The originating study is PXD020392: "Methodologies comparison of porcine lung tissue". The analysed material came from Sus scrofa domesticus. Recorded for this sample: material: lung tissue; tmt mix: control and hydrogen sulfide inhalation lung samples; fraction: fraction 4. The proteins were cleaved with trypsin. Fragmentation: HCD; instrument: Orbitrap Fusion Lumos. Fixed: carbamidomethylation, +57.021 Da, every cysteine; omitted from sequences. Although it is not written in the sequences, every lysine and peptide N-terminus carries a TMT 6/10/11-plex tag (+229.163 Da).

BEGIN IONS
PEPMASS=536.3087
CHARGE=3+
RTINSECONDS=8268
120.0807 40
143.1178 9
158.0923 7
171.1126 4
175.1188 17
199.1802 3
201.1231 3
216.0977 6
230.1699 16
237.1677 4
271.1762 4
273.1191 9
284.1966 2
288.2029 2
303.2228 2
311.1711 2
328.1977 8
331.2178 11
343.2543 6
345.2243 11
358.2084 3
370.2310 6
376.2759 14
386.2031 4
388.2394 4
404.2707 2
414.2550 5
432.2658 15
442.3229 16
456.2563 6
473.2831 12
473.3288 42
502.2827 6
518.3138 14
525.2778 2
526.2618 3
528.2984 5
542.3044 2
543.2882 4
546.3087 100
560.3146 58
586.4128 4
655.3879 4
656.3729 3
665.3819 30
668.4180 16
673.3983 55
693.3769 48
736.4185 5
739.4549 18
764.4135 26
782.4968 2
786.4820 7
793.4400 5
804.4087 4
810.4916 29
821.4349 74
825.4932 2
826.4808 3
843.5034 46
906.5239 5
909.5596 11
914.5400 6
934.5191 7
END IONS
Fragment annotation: 546.3087 -> b3, 821.4349 -> b6, 560.3146 -> y5, 673.3983 -> y6, 693.3769 -> b4, 843.5034 -> y8, 120.0807 -> imm F, 665.3819 -> a4, 764.4135 -> b5, 175.1188 -> y1, 230.1699 -> cleaved tag, 432.2658 -> b2, 518.3138 -> a3, 473.2831 -> y4, 345.2243 -> y3, 331.2178 -> b1, 143.1178 -> internal-GI-CO, 273.1191 -> internal-SQG, 328.1977 -> y3-NH3, 158.0923 -> y1-NH3, 934.5191 -> b7, 786.4820 -> y7, 456.2563 -> y4-NH3, 914.5400 -> y9, 216.0977 -> internal-TN, 736.4185 -> a5, 793.4400 -> a6, 528.2984 -> b3-H2O, 414.2550 -> b2-H2O, 906.5239 -> a7, 543.2882 -> y5-NH3, 271.1762 -> y2-NH3, 655.3879 -> y6-H2O, 804.4087 -> b6-NH3, 386.2031 -> internal-LSQG, 171.1126 -> internal-GI, 201.1231 -> internal-LS, 656.3729 -> y6-NH3, 826.4808 -> y8-NH3, 825.4932 -> y8-H2O, 303.2228 -> a1, 542.3044 -> y5-H2O, 404.2707 -> a2, 288.2029 -> y2, 284.1966 -> internal-GIL
Best candidate: TTNFAGILSQGLR, 0.99
Error: +0.1 ppm; Bonds covered: 12 of 12; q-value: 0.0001; Measured neutral mass: 1605.904 Da
Another precursor seems to contribute: IVPEAAVIIPK/3 at m/z 536.69, with 376.2759 -> y1, 442.3229 -> b2, 473.3288 -> y2, 586.4128 -> y3, 668.4180 -> b4, 739.4549 -> b5, 810.4916 -> b6, 909.5596 -> b7